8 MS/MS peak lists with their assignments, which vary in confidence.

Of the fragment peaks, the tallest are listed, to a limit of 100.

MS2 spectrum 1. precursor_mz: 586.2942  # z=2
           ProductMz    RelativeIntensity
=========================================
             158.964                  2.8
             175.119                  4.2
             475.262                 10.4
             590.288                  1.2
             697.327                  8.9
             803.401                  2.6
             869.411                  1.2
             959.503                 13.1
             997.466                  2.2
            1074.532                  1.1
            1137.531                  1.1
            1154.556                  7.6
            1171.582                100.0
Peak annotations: none
Hits: not identified
Observed mass: 1170.574 Da

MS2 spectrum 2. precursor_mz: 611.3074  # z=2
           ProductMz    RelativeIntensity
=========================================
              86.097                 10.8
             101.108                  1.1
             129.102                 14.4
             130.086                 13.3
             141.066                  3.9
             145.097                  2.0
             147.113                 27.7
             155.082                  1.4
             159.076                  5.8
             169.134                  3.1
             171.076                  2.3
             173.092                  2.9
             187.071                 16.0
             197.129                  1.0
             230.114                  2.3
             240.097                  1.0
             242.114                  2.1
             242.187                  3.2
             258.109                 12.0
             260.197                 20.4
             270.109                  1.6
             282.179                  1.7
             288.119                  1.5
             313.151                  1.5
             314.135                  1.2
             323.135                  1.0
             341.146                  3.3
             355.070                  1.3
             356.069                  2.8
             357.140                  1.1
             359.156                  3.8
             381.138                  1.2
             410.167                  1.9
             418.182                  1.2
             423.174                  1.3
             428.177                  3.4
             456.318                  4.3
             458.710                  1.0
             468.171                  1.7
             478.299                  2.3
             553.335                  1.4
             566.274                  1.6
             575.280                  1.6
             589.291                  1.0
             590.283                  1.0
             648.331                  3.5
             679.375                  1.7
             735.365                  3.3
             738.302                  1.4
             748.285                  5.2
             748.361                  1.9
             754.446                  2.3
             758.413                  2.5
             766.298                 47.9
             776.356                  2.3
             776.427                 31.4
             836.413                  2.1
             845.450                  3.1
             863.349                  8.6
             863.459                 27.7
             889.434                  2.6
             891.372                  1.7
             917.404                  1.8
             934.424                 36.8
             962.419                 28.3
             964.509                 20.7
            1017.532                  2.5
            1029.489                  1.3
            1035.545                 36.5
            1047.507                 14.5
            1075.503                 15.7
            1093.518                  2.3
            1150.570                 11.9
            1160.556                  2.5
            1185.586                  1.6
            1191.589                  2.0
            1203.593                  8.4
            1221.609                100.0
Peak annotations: none
Hits: no reliable match
Observed mass: 1220.600 Da

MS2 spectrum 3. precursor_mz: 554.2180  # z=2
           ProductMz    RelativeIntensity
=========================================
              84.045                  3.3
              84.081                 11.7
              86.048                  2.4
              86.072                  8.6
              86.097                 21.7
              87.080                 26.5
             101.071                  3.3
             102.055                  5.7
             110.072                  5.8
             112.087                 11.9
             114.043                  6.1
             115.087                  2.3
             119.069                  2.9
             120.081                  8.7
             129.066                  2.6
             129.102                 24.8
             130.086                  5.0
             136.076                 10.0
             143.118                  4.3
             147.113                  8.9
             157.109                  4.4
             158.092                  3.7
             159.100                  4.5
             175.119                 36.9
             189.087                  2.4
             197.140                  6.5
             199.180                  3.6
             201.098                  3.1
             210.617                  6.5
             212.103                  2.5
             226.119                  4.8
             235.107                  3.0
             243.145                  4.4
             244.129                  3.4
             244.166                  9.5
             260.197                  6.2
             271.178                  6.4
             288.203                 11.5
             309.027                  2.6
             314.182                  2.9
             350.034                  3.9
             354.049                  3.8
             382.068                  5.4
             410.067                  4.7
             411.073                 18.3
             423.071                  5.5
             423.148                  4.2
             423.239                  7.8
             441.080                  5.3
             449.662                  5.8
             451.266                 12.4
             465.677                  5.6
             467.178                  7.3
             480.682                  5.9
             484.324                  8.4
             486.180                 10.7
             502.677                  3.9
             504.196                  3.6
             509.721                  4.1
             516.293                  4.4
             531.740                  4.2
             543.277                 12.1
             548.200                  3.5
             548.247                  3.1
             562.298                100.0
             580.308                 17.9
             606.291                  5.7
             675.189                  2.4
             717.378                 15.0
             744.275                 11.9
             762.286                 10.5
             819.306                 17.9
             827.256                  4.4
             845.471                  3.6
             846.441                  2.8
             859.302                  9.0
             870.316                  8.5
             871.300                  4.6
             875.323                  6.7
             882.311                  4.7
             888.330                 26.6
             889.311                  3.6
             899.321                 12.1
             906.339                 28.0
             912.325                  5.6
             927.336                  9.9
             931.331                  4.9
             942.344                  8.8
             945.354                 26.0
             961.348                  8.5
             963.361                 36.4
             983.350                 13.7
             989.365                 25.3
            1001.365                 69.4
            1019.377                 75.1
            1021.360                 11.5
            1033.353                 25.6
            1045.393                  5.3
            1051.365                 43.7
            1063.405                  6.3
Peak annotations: none
Hits: unidentified
Observed mass: 1106.421 Da

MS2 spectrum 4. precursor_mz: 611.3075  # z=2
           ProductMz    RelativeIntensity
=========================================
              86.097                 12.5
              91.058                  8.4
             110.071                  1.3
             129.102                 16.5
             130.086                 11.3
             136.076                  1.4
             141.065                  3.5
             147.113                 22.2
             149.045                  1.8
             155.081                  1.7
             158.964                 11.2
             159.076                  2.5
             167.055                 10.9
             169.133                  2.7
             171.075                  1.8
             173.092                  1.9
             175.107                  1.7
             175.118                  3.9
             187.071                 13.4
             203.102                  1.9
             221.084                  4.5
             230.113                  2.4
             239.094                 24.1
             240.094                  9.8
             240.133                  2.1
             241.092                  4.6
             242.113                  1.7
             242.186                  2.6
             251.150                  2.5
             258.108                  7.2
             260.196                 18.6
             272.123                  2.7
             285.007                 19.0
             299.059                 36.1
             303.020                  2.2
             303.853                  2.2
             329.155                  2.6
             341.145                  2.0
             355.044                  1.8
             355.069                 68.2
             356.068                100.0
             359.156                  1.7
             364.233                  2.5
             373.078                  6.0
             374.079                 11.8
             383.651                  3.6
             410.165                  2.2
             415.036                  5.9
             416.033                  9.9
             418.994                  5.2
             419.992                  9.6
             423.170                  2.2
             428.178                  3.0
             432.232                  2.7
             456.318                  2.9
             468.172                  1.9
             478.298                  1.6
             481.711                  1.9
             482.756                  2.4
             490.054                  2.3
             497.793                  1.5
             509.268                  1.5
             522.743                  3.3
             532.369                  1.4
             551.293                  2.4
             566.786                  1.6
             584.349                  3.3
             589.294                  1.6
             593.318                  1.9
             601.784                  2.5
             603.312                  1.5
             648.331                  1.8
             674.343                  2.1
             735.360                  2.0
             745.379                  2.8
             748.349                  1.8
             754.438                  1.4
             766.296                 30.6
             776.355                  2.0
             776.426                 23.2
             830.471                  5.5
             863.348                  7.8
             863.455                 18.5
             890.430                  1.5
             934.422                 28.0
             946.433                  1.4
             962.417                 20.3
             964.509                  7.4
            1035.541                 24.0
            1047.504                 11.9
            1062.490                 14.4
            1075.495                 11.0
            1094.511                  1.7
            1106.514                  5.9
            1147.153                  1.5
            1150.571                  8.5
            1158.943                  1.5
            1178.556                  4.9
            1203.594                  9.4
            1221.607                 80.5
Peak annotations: none
Hits: unknown
Observed mass: 1220.600 Da

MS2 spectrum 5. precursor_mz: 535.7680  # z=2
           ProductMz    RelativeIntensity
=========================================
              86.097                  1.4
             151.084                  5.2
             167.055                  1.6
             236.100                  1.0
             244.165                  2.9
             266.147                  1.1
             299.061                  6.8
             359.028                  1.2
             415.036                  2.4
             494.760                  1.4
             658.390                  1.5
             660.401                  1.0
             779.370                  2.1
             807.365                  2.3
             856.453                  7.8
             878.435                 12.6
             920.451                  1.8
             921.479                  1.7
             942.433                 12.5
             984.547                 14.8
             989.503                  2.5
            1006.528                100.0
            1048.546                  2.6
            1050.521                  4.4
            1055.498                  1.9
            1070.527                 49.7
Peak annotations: none
Hits: unknown
Observed mass: 1069.521 Da

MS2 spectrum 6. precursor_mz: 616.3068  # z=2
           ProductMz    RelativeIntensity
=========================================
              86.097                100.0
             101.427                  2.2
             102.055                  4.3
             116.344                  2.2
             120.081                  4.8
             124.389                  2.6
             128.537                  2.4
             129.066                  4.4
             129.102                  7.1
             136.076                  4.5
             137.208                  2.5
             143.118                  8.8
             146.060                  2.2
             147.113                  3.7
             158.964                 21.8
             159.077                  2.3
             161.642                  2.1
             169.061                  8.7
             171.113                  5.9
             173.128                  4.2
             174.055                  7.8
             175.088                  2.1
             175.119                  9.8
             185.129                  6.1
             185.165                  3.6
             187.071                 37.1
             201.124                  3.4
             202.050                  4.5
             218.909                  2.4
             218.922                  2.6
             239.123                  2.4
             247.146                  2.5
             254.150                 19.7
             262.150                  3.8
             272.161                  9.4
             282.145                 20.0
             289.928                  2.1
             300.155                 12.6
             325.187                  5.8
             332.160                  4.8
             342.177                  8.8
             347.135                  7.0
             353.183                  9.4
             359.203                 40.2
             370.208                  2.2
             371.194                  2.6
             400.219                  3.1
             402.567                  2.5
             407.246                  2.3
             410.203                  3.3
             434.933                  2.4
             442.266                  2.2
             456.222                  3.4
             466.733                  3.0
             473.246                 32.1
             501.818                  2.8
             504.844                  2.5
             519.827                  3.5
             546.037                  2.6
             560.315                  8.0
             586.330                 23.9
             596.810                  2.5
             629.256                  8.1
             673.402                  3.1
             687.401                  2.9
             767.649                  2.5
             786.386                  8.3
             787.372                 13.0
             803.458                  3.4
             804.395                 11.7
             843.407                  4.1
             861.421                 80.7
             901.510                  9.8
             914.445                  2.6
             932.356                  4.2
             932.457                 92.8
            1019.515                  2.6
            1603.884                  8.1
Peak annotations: none
Hits: not identified
Observed mass: 1230.599 Da

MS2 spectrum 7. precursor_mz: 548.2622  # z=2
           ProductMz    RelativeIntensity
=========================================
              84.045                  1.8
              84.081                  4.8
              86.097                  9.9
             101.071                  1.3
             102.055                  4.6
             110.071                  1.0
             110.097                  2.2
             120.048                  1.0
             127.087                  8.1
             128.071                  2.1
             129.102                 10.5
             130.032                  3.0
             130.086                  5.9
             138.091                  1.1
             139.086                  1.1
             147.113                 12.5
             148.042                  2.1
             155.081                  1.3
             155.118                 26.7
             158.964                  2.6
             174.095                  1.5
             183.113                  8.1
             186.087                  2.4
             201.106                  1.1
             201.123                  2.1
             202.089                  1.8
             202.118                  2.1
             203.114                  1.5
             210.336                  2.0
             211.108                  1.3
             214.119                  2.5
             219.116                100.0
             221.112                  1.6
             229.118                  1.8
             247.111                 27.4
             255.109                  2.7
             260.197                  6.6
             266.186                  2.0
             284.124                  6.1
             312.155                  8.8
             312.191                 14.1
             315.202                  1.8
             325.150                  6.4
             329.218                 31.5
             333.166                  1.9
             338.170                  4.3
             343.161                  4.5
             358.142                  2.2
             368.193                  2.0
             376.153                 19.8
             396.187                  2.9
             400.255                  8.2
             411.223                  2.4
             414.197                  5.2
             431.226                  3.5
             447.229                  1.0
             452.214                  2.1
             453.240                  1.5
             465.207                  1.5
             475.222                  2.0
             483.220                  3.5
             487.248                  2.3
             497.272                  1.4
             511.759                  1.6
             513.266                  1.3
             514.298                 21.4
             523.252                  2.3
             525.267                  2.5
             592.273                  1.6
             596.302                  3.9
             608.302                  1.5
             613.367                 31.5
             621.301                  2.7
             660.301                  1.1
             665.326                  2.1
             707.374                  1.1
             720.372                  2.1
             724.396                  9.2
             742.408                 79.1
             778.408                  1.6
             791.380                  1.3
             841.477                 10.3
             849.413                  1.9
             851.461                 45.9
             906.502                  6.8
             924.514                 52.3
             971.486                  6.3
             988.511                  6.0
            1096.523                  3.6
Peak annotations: none
Hits: none found
Observed mass: 1094.510 Da

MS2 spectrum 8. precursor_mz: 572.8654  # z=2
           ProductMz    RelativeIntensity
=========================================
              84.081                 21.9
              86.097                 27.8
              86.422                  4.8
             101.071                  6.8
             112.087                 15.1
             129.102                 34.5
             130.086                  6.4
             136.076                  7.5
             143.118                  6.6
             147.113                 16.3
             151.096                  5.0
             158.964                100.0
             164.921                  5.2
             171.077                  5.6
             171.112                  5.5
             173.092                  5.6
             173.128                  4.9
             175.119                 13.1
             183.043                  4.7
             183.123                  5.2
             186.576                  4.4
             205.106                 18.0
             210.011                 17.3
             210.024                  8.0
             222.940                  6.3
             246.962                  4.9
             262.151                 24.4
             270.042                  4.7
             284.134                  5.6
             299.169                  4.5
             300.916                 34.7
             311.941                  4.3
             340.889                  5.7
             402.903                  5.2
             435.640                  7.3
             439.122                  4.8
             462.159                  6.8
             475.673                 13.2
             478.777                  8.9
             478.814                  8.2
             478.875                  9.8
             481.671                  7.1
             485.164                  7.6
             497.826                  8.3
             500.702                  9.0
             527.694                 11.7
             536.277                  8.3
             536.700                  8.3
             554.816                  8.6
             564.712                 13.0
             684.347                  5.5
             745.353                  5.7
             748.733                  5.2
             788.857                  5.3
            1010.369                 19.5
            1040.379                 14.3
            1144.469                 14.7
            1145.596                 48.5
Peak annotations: none
Hits: unknown
Observed mass: 1143.716 Da

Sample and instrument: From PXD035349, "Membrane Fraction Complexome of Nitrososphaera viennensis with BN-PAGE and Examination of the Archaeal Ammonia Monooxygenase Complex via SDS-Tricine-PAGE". Origin (species): Nitrososphaera viennensis EN76. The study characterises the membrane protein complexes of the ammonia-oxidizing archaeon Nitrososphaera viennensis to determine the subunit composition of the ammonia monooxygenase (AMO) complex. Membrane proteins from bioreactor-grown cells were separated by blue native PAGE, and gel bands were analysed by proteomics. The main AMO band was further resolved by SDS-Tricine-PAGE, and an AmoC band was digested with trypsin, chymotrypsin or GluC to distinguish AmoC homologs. Cleaved with trypsin. The peptides were measured on Q Exactive HF. These are deconvoluted peaks, so an ion of higher charge, the precursor included, can appear at its 1+ m/z.